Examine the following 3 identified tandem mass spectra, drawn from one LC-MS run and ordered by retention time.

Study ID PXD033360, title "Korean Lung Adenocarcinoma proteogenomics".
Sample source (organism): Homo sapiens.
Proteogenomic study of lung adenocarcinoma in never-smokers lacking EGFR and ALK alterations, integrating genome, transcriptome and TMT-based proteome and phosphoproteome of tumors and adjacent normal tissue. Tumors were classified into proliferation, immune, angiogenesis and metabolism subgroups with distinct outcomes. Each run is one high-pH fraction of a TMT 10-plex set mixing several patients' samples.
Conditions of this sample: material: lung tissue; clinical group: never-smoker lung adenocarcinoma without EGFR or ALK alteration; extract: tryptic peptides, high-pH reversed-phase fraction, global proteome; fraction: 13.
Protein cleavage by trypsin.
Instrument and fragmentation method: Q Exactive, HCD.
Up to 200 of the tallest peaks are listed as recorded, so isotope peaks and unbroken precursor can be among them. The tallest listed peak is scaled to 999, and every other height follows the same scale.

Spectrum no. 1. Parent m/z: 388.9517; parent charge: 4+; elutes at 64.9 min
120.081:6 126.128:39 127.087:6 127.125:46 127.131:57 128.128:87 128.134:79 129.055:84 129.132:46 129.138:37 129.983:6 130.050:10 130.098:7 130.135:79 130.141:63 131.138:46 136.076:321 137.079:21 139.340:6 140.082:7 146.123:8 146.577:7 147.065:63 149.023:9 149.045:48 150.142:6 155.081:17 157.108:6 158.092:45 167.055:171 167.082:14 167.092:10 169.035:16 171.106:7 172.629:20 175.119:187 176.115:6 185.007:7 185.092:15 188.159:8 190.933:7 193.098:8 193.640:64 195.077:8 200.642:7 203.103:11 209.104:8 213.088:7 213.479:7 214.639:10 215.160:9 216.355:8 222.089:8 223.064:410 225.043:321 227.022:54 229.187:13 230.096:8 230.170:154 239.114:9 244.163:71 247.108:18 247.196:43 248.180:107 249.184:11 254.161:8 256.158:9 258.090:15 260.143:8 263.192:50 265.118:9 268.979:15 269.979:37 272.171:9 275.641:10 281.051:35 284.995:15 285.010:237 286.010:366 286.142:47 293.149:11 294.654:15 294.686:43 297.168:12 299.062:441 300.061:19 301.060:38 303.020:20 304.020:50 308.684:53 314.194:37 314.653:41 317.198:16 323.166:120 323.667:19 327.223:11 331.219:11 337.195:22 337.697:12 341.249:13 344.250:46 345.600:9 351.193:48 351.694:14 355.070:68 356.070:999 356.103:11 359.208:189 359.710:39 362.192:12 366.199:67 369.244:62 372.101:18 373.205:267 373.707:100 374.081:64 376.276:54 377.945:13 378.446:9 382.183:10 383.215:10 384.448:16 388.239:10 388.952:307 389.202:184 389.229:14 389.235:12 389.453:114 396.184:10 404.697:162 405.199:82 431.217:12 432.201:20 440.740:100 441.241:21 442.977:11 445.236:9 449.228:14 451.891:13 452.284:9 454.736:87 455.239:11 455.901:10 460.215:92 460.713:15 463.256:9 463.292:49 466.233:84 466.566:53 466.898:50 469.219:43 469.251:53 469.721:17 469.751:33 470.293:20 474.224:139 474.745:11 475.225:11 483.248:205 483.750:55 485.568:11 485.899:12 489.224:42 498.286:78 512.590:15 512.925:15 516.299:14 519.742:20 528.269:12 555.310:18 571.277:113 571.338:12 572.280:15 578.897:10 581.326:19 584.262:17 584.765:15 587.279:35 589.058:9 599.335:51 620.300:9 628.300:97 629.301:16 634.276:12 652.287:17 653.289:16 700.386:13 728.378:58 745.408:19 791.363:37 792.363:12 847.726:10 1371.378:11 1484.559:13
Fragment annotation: 126.128 tag reporter, 127.125 tag reporter, 127.131 tag reporter, 128.128 tag reporter, 128.134 tag reporter, 129.132 tag reporter, 129.138 tag reporter, 130.135 tag reporter, 130.141 tag reporter, 131.138 tag reporter, 136.076 imm(Y), 137.079 imm(Y) 13C, 157.108 y1-H2O, 158.092 y1-NH3, 175.119 y1, 193.640 b1^2, 230.170 cleaved tag, 286.142 y4-NH3^2, 294.654 y4^2, 308.684 b3^2, 314.194 y2-NH3, 314.653 y5-NH3^2, 323.166 y5^2, 323.667 y5^2 13C, 331.219 y2, 373.205 b4^2, 373.707 b4^2 13C, 384.448 precursor-H2O^4, 388.952 precursor^4, 389.202 precursor^4 13C, 389.453 precursor^4 13C2, 396.184 y6-NH3^2, 404.697 y6^2, 405.199 y6^2 13C, 454.736 b5^2, 455.239 b5^2 13C, 460.215 y7-H2O^2, 460.713 y7-H2O^2 13C, 469.219 y7^2, 469.721 y7^2 13C, 474.224 y3-NH3, 475.225 y3-NH3 13C, 483.248 b6^2, 483.750 b6^2 13C, 498.286 b2-NH3, 519.742 y8^2, 571.277 y4-NH3, 572.280 y4-NH3 13C, 584.262 y9^2, 584.765 y9^2 13C, 599.335 b3-NH3, 628.300 y5-NH3, 629.301 y5-NH3 13C, 728.378 b4-NH3, 745.408 b4, 791.363 y6-NH3, 792.363 y6-NH3 13C
Likeliest peptide: [+229.1629]-RETEYGPC[+57.0215]RR
Est. probability: 99%

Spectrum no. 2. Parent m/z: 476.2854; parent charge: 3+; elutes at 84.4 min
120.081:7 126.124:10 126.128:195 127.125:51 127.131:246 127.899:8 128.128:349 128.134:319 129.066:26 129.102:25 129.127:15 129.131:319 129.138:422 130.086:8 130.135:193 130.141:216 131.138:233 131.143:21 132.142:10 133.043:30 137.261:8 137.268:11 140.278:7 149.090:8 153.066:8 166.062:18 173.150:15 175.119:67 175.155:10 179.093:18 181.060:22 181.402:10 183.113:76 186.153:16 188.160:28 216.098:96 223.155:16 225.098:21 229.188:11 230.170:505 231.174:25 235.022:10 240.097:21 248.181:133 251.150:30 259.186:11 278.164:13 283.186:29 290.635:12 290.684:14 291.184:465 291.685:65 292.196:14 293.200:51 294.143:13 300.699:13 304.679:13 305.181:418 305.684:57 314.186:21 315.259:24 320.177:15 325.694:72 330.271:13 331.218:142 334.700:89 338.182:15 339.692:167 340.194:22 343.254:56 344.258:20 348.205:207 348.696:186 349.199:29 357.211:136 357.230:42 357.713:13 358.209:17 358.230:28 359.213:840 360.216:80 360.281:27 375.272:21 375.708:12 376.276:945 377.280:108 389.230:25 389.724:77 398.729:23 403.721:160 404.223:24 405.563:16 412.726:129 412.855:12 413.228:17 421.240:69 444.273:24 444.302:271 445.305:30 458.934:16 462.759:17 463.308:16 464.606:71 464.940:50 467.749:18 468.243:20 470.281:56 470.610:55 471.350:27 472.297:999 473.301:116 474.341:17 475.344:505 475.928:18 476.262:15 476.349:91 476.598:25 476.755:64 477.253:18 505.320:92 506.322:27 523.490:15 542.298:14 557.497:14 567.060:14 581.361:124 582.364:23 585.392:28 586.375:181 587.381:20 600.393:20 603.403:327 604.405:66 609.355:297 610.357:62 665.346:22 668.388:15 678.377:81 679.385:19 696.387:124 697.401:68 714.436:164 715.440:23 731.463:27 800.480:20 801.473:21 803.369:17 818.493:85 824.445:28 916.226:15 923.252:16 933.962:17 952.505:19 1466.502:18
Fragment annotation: 126.124 tag reporter, 126.128 tag reporter, 127.125 tag reporter, 127.131 tag reporter, 128.128 tag reporter, 128.134 tag reporter, 129.127 tag reporter, 129.131 tag reporter, 129.138 tag reporter, 130.135 tag reporter, 130.141 tag reporter, 131.138 tag reporter, 131.143 tag reporter, 132.142 tag reporter 13C, 216.098 int(SQ), 223.155 int(IH-CO), 225.098 int(HS), 230.170 cleaved tag, 231.174 cleaved tag 13C, 251.150 int(IH), 305.181 b3^2, 305.684 b3^2 13C, 331.218 a1, 338.182 int(IHS), 339.692 b4-H2O^2, 340.194 b4-H2O^2 13C, 348.696 b4^2, 349.199 b4^2 13C, 359.213 b1, 360.216 b1 13C, 376.276 y1, 377.280 y1 13C, 403.721 b5-H2O^2, 404.223 b5-H2O^2 13C, 412.726 b5^2, 413.228 b5^2 13C, 444.302 a2, 445.305 a2 13C, 467.749 b6-H2O^2, 468.243 b6-NH3^2, 470.281 precursor-H2O^3, 472.297 b2, 473.301 b2 13C, 581.361 a3, 582.364 a3 13C, 585.392 y3-H2O, 586.375 y3-NH3, 587.381 y3-NH3 13C, 603.403 y3, 604.405 y3 13C, 609.355 b3, 610.357 b3 13C, 668.388 a4, 678.377 b4-H2O, 679.385 b4-H2O 13C, 696.387 b4, 714.436 y4-NH3, 715.440 y4-NH3 13C, 731.463 y4, 800.480 y5-H2O, 801.473 y5-NH3, 818.493 y5, 824.445 b5, 952.505 b6
Likeliest peptide: [+229.1629]-EIHSQQVK[+229.1629]
Est. probability: 99%

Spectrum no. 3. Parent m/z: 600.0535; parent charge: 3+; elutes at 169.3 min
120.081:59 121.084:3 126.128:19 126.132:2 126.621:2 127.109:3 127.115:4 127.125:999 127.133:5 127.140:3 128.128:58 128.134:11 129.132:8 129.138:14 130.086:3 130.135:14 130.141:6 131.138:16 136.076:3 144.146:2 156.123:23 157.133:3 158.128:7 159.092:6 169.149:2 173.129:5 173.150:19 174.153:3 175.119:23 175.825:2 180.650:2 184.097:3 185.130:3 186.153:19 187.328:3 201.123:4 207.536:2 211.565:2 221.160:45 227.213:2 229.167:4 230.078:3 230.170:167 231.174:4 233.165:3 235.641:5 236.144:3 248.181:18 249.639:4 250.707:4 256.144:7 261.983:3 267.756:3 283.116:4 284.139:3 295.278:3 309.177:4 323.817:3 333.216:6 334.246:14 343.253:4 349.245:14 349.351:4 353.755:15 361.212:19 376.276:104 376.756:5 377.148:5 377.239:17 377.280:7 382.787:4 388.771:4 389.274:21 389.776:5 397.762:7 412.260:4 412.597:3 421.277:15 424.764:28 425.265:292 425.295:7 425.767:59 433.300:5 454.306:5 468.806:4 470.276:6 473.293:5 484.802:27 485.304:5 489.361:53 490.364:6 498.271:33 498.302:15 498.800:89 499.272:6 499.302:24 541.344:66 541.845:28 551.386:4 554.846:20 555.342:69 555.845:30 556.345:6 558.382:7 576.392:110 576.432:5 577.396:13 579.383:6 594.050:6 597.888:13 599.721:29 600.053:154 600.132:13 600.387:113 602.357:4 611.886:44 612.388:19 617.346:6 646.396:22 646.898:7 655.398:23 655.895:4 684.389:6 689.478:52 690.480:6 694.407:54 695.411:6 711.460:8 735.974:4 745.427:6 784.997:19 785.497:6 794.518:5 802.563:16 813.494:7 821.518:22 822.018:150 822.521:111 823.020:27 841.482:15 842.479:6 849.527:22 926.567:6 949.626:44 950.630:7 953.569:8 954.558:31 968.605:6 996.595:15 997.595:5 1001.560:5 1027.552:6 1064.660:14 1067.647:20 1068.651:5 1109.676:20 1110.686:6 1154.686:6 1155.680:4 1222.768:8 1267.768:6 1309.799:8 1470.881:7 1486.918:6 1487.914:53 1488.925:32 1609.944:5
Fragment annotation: 120.081 imm(F), 121.084 imm(F) 13C, 126.128 tag reporter, 126.132 tag reporter, 127.125 tag reporter, 127.133 tag reporter, 127.140 tag reporter, 128.128 tag reporter, 128.134 tag reporter, 129.132 tag reporter, 129.138 tag reporter, 130.135 tag reporter, 130.141 tag reporter, 131.138 tag reporter, 173.129 int(LS-CO), 201.123 int(LS), 230.170 cleaved tag, 231.174 cleaved tag 13C, 349.245 a1, 376.276 y1, 377.239 b1, 425.265 b3^2, 425.767 b3^2 13C, 473.293 int(K[+229.1629]D), 489.361 y2, 490.364 y2 13C, 498.800 b4^2, 499.302 b4^2 13C, 555.342 b5^2, 555.845 b5^2 13C, 556.345 b5^2 13C2, 558.382 y3-H2O, 576.392 y3, 577.396 y3 13C, 594.050 precursor-H2O^3, 600.053 precursor^3, 600.387 precursor^3 13C, 611.886 b6^2, 612.388 b6^2 13C, 646.396 b7-H2O^2, 646.898 b7-H2O^2 13C, 655.398 b7^2, 655.895 b7^2 13C, 689.478 y4, 690.480 y4 13C, 711.460 y8^2, 802.563 y5, 849.527 b3, 949.626 y6, 950.630 y6 13C, 968.605 a4, 996.595 b4, 997.595 b4 13C, 1064.660 y7, 1109.676 b5, 1110.686 b5 13C, 1222.768 b6, 1309.799 b7
Likeliest peptide: [+229.1629]-FK[+229.1629]DFLLSLK[+229.1629]
Est. probability: 99%